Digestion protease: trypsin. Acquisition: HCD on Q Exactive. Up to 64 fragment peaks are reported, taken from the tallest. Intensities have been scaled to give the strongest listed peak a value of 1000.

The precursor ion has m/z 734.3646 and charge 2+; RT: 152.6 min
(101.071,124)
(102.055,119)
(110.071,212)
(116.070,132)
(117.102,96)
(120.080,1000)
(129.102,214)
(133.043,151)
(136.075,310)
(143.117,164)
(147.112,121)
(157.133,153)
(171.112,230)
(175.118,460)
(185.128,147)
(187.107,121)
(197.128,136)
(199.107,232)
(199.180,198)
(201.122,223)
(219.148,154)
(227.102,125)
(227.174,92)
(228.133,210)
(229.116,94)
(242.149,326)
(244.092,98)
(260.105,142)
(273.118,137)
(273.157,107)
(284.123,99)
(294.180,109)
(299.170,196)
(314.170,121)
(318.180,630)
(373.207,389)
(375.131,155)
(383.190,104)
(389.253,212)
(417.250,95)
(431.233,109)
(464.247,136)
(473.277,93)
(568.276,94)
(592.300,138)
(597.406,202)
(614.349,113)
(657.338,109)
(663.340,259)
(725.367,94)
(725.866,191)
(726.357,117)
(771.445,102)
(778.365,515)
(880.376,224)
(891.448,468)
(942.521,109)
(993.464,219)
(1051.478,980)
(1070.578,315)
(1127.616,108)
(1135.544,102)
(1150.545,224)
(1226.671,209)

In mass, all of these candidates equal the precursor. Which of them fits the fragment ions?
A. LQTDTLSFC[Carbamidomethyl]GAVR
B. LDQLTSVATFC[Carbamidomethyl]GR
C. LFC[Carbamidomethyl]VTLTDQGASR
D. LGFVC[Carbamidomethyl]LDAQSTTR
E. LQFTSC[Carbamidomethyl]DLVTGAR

Pick D, LGFVC[Carbamidomethyl]LDAQSTTR. b and y ions that find a matching peak: 2 for A, 2 for B, 2 for C, 11 for D and 3 for E.

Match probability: 0.99
Fragment matches:
Imm-Q 101.071
Imm-F 120.080
Imm-C(cam) 133.043
a2 143.117
b2 171.112
y1 175.118
internal LD-CO 201.122
internal LD 229.116
internal VC[Carbamidomethyl] 260.105
b3 318.180
a4 389.253
b4 417.250
y4 464.247
y5 592.300
y6 663.340
y7 778.365
y8 891.448
y9 1051.478
y10 1150.545